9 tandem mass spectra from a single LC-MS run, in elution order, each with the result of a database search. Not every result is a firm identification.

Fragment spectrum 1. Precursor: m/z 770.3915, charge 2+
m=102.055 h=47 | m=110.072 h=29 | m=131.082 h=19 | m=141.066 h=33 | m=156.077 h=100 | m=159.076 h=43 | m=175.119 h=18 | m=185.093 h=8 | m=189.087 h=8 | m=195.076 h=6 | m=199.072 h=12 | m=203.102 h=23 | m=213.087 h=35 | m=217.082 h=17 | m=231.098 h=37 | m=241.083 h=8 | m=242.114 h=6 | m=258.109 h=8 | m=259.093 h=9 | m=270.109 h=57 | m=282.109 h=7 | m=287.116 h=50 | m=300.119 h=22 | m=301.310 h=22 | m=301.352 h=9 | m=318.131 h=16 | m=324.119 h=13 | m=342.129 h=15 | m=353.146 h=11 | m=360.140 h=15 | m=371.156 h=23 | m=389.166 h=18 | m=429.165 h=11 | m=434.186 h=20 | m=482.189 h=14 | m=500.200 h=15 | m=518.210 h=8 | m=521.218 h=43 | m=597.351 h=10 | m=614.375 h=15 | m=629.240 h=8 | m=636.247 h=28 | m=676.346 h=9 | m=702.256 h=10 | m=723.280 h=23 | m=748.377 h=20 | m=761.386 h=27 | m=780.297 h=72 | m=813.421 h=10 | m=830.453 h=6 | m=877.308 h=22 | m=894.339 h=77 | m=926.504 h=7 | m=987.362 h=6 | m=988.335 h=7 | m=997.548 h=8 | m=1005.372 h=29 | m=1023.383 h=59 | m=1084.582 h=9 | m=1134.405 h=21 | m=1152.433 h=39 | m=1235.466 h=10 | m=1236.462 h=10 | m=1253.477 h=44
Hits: unassigned
Measured neutral mass: 1538.768 Da

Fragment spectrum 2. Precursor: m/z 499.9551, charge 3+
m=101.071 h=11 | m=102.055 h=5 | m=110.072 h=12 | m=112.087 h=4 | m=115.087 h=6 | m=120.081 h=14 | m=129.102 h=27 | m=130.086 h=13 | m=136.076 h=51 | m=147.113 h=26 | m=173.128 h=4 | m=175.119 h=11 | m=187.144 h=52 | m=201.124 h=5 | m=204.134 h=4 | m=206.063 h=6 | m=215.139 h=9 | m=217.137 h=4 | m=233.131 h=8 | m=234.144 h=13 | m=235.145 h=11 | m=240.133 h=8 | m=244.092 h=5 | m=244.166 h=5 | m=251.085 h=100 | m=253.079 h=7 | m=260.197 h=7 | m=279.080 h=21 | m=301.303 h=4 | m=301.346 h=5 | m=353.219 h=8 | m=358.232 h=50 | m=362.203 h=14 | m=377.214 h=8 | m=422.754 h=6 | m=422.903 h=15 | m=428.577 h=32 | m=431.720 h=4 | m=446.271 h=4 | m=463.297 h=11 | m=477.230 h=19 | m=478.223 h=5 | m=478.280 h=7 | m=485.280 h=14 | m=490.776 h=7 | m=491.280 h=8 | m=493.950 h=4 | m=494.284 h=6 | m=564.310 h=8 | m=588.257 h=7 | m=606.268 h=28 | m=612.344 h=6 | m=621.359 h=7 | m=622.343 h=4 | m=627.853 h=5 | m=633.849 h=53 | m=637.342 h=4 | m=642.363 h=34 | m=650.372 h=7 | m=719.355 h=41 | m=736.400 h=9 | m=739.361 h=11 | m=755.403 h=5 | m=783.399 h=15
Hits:
#1 TIPGREELRSLAR (confidence 70%)
Measured neutral mass: 1496.843 Da
Assigned peaks:
mz,ion
633.85,y(11)-NH3²⁺
187.14,a(2)
358.23,y(6)²⁺
642.36,y(11)²⁺
428.58,y(11)³⁺
783.40,b(7)
175.12,y(1)
215.14,b(2)
494.28,parent-NH3³⁺
422.75,y(7)²⁺
755.40,a(7)
102.06,immonium E
446.27,y(4)
112.09,immonium R-NH3
493.95,parent-H2O³⁺

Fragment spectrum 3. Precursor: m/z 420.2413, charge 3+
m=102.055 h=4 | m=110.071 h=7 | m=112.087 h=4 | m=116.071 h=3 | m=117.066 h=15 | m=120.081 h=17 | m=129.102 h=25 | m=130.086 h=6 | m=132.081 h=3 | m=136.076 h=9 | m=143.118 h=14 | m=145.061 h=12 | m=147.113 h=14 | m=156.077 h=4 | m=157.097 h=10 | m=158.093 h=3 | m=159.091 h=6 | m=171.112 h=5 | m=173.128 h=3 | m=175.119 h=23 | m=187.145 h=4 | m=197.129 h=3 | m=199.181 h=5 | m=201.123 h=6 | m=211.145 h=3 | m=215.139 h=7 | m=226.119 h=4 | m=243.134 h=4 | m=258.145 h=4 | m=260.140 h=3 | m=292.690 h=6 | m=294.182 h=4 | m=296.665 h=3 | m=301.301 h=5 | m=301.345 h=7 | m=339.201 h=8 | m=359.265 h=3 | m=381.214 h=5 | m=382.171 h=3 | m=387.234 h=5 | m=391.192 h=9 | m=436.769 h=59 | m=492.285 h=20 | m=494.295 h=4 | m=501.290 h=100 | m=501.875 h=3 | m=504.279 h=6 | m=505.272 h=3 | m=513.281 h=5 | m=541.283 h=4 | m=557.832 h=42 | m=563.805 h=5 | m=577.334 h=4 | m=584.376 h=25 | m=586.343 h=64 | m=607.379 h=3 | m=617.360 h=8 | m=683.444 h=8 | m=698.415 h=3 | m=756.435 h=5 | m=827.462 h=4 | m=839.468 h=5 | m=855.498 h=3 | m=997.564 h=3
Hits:
#1 SGIEVRLISER (confidence 99%)
Molecular formula: C53H95N17O18; Measured neutral mass: 1257.702 Da
Assigned peaks:
mz,ion
501.29,y(8)²⁺
586.34,y(10)²⁺
436.77,y(7)²⁺
557.83,y(9)²⁺
175.12,y(1)
492.29,y(8)-H2O²⁺
117.07,a(2)
143.12,internal GI-CO
145.06,b(2)
391.19,y(3)
617.36,y(5)
215.14,internal IE-CO
201.12,internal IS
504.28,y(4)
171.11,internal GI
387.23,y(6)²⁺
756.44,y(6)-NH3
577.33,y(10)-H2O²⁺
258.15,b(3)
102.06,immonium E
243.13,internal IE
112.09,immonium R-NH3
158.09,y(1)-NH3
855.50,y(7)-NH3
173.13,internal IS-CO

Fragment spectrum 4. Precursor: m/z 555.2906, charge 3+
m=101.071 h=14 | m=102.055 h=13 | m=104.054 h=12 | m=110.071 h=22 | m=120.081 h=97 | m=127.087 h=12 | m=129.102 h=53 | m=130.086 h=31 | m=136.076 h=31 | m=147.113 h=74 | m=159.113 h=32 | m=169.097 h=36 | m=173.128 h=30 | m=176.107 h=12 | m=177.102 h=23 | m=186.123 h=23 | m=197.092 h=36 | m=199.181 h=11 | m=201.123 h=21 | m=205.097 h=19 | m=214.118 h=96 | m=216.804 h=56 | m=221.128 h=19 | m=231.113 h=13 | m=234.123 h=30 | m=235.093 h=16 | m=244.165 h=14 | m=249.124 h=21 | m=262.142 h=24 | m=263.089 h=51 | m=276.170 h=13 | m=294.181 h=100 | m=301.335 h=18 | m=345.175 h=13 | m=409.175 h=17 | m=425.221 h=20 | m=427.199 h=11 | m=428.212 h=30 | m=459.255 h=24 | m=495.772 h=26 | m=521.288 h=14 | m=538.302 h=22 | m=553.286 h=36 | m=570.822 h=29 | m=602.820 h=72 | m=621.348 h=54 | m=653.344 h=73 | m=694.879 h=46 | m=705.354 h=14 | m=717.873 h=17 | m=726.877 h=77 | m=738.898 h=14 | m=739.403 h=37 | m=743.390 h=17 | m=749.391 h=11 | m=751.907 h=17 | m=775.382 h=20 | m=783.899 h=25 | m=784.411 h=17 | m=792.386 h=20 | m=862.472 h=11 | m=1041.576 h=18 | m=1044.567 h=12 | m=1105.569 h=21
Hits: unknown
Measured neutral mass: 1662.850 Da

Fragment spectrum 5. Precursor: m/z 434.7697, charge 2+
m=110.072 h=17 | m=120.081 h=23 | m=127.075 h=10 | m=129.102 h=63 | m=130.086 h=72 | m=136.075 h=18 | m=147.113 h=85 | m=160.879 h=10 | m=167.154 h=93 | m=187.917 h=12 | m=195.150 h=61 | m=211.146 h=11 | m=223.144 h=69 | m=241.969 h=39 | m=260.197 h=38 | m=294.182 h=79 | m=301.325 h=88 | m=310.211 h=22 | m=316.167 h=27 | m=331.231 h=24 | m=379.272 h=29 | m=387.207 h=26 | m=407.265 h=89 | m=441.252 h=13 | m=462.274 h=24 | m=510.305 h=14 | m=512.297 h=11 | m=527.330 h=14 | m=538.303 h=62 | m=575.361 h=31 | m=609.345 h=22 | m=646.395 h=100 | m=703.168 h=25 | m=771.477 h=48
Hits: unidentified
Measured neutral mass: 867.525 Da

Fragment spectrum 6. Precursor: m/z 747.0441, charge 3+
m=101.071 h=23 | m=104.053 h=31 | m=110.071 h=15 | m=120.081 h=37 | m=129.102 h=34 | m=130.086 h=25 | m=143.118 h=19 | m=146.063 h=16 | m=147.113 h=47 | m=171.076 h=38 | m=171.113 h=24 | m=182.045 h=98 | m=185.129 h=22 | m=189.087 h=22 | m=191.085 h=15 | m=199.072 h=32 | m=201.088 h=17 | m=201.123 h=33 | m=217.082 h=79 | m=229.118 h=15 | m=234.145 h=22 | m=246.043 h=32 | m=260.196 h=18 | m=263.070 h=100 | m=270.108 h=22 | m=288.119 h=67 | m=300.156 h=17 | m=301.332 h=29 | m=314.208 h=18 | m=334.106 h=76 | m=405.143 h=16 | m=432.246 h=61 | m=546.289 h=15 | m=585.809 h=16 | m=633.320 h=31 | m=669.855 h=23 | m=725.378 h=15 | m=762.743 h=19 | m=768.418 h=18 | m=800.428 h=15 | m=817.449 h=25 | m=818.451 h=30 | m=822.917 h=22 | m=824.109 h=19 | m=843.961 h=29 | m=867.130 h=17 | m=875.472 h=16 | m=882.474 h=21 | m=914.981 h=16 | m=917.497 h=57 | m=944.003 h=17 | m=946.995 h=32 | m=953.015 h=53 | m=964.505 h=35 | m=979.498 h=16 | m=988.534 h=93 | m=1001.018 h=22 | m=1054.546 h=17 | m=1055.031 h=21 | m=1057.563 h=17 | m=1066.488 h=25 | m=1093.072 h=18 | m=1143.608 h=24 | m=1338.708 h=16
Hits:
#1 DM(+15.99)AAFNERPIIFALSNPTSK with an M+1 precursor (confidence 90%)
Molecular formula: C99H156N26O31S; Measured neutral mass: 2238.110 Da (M+1 peak)
Assigned peaks:
mz,ion
263.07,b(2)
988.53,y(18)²⁺
334.11,b(3)
432.25,y(4)
917.50,y(16)²⁺
953.02,y(17)²⁺
147.11,y(1)
171.08,internal TS-H2O
120.08,immonium F
964.51,y(9)
129.10,y(1)-H2O
201.12,internal LS
199.07,b(2)-CH4SO
633.32,y(6)
104.05,immonium M
818.45,y(8) 13C
843.96,y(15)²⁺
130.09,y(1)-NH3
817.45,y(8)
185.13,internal AL
189.09,internal TS
270.11,b(3)-CH4SO
234.15,y(2)
944.00,y(17)-H2O²⁺
405.14,b(4)
546.29,y(5)
725.38,parent-CH4SO³⁺

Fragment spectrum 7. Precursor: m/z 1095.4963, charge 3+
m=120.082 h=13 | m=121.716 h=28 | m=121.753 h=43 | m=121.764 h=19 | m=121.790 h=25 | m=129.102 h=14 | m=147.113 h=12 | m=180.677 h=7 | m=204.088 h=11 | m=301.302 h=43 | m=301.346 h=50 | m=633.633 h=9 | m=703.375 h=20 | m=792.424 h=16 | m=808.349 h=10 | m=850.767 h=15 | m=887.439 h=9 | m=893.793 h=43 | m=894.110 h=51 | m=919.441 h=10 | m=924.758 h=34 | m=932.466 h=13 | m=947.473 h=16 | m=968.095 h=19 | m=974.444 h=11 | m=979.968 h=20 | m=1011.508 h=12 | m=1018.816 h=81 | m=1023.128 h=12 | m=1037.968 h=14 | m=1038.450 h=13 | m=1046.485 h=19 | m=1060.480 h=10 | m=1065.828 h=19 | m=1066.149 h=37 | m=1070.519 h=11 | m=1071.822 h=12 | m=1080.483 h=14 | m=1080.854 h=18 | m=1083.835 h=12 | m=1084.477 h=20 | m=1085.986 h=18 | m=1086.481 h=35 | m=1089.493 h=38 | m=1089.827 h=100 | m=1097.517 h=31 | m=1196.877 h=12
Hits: not identified
Measured neutral mass: 3283.467 Da

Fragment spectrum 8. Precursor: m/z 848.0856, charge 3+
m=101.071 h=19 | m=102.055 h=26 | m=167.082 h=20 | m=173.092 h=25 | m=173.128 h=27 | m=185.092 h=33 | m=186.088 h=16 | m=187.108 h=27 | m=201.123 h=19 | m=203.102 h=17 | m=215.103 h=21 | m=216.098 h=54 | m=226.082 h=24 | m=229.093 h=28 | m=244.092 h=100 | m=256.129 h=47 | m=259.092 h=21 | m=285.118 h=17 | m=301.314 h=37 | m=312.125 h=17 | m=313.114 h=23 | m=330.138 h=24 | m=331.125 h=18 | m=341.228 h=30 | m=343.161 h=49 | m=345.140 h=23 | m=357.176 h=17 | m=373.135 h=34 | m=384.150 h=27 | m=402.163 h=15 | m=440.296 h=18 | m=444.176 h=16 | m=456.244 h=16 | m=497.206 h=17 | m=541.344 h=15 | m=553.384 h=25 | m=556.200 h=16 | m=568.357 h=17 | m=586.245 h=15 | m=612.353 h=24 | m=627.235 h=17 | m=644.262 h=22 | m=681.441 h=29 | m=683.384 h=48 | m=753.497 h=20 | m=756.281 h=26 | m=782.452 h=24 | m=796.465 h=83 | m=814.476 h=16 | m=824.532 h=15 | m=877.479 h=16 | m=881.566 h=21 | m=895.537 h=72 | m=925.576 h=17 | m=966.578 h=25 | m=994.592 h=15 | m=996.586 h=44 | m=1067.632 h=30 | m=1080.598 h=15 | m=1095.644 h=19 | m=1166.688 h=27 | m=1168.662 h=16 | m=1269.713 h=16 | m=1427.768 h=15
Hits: no confident match
Measured neutral mass: 2541.235 Da

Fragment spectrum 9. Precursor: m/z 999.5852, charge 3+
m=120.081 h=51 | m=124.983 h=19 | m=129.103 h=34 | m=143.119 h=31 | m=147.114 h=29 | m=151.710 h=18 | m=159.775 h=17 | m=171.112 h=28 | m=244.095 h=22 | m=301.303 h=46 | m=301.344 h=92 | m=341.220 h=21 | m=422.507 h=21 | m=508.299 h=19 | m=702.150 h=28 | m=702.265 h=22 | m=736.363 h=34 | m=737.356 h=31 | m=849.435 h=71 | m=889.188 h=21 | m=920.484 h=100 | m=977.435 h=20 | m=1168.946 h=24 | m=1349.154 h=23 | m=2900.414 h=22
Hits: none found
Measured neutral mass: 2995.734 Da

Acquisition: This sample is of Mus musculus origin. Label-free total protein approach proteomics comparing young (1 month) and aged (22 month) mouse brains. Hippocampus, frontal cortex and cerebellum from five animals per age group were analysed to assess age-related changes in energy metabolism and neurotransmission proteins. Experimental condition: strain: C57BL/10J; extract: SDS lysate, MED FASP LysC and trypsin digest. The digesting enzyme was trypsin. Run on Q Exactive HF, fragmented with HCD.